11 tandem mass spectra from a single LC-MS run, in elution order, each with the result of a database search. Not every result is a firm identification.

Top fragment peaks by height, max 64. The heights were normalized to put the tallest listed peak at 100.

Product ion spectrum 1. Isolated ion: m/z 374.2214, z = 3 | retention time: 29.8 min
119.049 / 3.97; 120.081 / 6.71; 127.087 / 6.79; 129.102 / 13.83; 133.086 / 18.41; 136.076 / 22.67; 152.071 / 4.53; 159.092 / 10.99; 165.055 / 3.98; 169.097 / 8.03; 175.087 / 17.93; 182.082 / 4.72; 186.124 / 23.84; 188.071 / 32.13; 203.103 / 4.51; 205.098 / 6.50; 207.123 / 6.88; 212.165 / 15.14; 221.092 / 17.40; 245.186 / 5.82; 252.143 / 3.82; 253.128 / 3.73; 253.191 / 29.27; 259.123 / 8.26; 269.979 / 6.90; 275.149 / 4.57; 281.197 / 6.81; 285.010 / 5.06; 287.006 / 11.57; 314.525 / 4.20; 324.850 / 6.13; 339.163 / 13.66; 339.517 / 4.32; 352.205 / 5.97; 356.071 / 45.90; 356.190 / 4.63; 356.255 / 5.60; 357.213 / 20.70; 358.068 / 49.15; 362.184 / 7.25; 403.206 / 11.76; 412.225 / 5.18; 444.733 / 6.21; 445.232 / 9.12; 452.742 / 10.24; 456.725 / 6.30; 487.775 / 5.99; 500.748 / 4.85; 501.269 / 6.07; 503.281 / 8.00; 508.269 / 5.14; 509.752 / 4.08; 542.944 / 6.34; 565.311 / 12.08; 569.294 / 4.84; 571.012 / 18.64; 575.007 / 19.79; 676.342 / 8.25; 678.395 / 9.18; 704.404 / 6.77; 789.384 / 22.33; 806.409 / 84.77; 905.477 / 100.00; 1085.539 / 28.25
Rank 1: KEGKLLRNY (prob. 0.70)
Ions assigned:
182.082  y1
565.311  y4
678.395  y5
487.775  y8-H2O²⁺
136.076  immonium Y

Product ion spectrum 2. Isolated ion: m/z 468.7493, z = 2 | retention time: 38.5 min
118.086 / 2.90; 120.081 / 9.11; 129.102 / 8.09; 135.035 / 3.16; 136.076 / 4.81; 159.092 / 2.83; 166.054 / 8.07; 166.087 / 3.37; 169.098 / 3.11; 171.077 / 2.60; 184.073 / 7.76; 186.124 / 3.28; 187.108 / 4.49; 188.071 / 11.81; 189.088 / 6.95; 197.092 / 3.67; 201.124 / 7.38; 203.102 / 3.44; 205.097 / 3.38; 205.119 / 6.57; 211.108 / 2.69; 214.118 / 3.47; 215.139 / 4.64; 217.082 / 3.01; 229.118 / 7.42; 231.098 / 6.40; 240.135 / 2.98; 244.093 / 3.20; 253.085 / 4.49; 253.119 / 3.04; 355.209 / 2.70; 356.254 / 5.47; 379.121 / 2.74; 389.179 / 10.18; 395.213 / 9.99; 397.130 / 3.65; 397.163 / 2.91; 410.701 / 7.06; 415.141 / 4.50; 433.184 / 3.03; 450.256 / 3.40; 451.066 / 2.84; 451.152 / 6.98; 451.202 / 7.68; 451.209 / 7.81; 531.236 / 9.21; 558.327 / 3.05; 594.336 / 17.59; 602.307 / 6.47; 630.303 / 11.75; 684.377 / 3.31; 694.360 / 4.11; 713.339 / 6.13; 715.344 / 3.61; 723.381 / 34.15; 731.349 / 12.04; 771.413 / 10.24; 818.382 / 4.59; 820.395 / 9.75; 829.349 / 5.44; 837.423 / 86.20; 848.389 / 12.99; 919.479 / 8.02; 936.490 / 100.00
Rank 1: VNEGRKSF (prob. 0.90)
Mass error: +1.7 ppm
Ions assigned:
166.087  y1
253.119  y2
594.336  y5
723.381  y6
837.423  y7
214.118  b2
684.377  b6
771.413  b7
820.395  y7-NH3
410.701  y7-NH3²⁺
197.092  b2-NH3
186.124  a2
936.490  parent
120.081  immonium F

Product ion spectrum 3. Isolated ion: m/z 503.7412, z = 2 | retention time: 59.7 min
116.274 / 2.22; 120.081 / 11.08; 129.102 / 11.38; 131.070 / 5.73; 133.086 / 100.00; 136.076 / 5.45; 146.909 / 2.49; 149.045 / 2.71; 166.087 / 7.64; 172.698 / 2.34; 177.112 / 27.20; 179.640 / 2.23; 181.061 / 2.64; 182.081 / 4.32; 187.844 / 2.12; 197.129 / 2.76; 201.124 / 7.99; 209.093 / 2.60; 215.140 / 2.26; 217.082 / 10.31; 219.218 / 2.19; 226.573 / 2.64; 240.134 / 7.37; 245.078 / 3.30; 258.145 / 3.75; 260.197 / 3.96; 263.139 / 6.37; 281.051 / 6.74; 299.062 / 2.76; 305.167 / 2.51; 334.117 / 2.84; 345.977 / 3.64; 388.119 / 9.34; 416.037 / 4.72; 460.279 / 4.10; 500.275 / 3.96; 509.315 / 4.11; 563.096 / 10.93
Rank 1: no peptide assigned

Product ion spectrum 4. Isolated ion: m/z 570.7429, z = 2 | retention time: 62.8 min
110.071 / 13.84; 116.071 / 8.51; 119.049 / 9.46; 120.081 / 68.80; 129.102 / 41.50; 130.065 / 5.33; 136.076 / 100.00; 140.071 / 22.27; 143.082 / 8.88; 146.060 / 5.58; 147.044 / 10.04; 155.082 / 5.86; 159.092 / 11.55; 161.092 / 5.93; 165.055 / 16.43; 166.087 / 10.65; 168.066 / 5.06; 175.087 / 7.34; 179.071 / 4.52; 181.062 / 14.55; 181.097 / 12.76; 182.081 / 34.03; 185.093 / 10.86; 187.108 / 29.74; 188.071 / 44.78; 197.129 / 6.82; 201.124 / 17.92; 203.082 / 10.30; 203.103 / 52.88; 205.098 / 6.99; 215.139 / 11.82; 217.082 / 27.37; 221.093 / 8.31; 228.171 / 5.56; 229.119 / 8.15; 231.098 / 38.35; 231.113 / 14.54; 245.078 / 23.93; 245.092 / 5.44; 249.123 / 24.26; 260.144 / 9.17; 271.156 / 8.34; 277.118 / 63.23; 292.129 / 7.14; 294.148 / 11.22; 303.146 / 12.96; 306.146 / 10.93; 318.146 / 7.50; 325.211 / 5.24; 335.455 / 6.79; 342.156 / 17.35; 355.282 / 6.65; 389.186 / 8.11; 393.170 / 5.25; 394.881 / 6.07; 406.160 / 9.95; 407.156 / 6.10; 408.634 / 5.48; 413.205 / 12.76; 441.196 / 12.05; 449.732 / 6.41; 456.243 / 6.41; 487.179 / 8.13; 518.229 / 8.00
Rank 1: unknown

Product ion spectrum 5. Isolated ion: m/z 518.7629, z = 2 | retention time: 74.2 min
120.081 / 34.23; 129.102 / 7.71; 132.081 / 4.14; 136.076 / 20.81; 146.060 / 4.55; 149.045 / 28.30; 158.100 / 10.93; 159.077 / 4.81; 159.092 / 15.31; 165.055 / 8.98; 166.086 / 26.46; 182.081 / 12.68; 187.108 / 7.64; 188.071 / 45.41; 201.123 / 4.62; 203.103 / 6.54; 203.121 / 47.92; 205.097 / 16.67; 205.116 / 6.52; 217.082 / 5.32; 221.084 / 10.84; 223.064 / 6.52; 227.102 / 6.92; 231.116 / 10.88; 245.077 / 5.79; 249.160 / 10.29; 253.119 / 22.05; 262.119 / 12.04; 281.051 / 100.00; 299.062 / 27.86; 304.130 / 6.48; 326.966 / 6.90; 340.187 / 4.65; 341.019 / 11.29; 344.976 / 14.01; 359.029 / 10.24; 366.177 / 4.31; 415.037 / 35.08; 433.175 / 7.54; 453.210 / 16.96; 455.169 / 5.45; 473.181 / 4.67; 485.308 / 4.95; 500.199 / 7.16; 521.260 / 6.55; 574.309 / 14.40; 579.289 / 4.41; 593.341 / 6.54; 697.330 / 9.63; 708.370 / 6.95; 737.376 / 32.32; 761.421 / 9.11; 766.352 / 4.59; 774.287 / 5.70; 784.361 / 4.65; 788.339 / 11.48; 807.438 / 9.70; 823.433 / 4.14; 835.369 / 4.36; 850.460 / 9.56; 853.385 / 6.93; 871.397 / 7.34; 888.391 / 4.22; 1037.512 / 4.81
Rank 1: GEIYGRVGW (prob. 0.90)
Mass error: -2.4 ppm
Ions assigned:
205.097  y1
262.119  y2
574.309  y5
737.376  y6
850.460  y7
159.077  a2
136.076  immonium Y
159.092  immonium W

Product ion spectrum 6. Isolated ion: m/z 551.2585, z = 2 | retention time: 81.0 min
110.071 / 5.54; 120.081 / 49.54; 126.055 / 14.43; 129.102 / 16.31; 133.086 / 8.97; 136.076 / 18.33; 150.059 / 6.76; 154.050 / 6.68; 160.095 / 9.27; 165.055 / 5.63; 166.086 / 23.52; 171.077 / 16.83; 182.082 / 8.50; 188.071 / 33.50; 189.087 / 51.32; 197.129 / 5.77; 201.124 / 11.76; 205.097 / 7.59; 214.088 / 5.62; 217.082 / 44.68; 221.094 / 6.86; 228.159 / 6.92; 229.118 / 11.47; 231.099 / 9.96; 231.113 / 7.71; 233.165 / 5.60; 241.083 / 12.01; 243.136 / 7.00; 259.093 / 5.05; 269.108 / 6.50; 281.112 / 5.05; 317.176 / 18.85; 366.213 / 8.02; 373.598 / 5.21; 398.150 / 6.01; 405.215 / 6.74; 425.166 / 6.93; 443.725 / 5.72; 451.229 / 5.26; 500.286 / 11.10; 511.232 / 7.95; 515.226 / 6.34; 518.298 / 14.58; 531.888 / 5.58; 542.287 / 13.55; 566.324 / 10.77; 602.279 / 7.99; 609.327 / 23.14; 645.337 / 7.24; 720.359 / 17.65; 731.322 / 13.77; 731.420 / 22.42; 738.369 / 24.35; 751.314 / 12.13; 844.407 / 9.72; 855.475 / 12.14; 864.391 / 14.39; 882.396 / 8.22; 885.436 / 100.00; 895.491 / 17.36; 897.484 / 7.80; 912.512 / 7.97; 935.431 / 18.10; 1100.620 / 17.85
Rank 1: SEFEKLSDF (prob. 0.95)
Mass error: -0.1 ppm
Ions assigned:
166.086  y1
281.112  y2
609.327  y5
738.369  y6
885.436  y7
217.082  b2
720.359  y6-H2O
189.087  a2
405.215  internal-FEK
518.298  internal-FEKL
120.081  immonium F

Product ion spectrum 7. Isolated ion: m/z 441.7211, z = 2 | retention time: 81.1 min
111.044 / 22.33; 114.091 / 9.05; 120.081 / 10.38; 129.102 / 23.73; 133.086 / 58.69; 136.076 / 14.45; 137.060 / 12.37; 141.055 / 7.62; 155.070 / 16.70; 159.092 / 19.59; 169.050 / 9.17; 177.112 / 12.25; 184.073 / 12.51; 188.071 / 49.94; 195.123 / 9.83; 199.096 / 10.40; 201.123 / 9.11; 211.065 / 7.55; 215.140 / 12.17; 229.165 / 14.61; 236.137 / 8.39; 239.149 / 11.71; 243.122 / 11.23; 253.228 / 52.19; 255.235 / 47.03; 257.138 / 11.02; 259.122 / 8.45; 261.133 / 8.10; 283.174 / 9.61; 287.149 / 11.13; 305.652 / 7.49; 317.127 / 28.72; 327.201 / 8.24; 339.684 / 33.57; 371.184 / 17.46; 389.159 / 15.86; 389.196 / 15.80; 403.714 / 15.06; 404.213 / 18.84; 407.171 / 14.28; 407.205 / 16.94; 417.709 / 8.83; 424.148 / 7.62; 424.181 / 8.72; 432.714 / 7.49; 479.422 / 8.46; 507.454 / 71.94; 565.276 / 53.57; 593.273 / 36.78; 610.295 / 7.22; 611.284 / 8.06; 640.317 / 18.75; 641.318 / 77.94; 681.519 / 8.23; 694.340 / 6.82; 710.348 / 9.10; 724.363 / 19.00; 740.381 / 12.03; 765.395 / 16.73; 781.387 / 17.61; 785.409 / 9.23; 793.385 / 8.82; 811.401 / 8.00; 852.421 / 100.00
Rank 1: unknown

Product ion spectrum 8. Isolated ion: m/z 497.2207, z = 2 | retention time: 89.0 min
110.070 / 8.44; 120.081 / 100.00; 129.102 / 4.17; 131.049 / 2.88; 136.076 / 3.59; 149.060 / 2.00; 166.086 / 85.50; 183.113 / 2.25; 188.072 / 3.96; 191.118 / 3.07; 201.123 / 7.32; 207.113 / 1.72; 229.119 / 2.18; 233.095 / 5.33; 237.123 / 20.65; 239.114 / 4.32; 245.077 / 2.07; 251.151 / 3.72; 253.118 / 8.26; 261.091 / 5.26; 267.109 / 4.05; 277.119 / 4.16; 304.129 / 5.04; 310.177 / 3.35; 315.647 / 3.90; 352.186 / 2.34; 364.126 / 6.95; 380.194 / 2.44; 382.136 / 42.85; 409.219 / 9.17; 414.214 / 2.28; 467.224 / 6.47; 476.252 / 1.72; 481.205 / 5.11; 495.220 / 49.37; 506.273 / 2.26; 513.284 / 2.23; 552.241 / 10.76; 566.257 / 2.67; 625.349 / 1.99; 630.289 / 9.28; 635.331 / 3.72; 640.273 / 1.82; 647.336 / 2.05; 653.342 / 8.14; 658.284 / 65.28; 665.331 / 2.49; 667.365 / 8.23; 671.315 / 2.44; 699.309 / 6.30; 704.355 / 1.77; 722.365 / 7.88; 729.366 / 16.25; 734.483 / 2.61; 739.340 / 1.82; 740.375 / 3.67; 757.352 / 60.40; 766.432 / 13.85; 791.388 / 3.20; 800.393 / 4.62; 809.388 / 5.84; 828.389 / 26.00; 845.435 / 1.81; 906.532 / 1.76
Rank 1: DEHVAFEF (prob. 0.95)
Mass error: +2.9 ppm
Ions assigned:
166.086  y1
245.077  b2
382.136  b3
481.205  b4
552.241  b5
699.309  b6
277.119  y2-H2O
495.220  y4-H2O
364.126  b3-H2O
671.315  a6
239.114  internal-EH-CO
267.109  internal-EH
110.070  immonium H
120.081  immonium F

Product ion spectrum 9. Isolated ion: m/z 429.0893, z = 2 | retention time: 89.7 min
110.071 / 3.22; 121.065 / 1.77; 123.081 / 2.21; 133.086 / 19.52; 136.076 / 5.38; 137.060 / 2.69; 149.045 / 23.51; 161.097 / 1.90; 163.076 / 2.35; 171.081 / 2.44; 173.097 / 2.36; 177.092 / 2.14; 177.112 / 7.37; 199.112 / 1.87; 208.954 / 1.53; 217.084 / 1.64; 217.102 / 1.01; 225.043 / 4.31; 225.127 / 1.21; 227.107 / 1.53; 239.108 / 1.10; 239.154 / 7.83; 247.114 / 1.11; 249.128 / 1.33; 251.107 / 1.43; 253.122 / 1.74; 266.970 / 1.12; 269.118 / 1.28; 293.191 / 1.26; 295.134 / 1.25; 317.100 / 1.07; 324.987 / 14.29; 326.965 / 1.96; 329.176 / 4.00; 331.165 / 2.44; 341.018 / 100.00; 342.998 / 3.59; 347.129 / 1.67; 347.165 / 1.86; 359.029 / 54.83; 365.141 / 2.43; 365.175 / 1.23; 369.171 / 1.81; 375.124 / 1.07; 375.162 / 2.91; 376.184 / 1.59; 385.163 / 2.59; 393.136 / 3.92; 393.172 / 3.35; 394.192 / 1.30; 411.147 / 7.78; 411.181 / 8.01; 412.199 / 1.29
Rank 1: no confident match

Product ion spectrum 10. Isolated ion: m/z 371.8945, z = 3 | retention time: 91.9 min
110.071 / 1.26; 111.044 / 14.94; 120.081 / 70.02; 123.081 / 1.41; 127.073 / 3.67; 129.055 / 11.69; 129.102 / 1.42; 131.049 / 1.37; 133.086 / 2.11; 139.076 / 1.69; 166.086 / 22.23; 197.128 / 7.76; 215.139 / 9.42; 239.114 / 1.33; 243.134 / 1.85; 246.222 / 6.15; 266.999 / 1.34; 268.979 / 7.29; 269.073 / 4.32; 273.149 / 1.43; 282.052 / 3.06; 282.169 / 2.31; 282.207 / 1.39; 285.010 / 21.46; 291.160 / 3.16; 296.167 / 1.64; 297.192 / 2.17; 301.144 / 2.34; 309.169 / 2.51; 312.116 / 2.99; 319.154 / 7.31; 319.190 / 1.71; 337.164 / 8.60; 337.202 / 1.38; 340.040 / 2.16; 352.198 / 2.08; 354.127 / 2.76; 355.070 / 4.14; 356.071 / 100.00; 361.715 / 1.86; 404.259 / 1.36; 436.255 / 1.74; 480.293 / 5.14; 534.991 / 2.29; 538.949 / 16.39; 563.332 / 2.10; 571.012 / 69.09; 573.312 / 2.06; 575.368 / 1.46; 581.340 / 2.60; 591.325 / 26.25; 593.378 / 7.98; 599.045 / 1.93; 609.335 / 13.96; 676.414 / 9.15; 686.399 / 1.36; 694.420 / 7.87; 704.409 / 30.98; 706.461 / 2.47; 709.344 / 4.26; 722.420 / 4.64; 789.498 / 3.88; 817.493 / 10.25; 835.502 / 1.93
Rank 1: EIKTHILLF (prob. 0.90)
Mass error: +2.1 ppm
Ions assigned:
166.086  y1
243.134  b2
609.335  b5
722.420  b6
361.715  b6²⁺
835.502  b7
591.325  b5-H2O
296.167  b5-H2O²⁺
704.409  b6-H2O
817.493  b7-H2O
215.139  a2
581.340  a5
694.420  a6
352.198  internal-THI
480.293  internal-IKTH
110.071  immonium H
120.081  immonium F

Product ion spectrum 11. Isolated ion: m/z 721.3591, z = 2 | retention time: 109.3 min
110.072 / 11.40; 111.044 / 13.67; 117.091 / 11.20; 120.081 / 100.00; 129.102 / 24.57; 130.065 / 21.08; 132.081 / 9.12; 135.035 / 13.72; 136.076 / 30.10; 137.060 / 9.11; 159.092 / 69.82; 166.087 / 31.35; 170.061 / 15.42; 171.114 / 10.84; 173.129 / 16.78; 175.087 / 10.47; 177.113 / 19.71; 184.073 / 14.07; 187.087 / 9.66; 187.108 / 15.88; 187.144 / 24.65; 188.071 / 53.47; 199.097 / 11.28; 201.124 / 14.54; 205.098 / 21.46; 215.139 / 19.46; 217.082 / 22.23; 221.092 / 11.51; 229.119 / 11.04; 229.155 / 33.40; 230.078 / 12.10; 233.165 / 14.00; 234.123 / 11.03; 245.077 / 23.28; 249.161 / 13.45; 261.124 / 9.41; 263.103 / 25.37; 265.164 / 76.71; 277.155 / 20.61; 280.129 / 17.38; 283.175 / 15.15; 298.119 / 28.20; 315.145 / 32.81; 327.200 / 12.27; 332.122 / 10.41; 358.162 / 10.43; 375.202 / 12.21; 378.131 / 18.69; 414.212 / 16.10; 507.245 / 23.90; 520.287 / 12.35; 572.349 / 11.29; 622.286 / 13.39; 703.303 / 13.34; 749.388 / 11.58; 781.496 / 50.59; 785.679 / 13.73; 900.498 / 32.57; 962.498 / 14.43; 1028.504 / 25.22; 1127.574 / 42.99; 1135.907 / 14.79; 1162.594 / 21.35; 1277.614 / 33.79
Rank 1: WQVKSGTIFDNF (prob. 0.90)
Mass error: -0.1 ppm
Ions assigned:
166.087  y1
280.129  y2
1028.504  y9
1127.574  y10
315.145  b2
414.212  b3
900.498  b8
1162.594  b10
263.103  y2-NH3
378.131  y3-NH3
298.119  b2-NH3
120.081  immonium F
159.092  immonium W

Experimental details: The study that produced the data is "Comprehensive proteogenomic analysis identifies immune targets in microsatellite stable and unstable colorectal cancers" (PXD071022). The sample material stems from Homo sapiens. Recorded for this sample: material: primary tumor tissue (large intestine); clinical group: colorectal adenocarcinoma; extract: HLA class I peptides (W6/32 immunoprecipitation). These peptides were analyzed without prior protease digestion. Acquisition instrument: Orbitrap Ascend.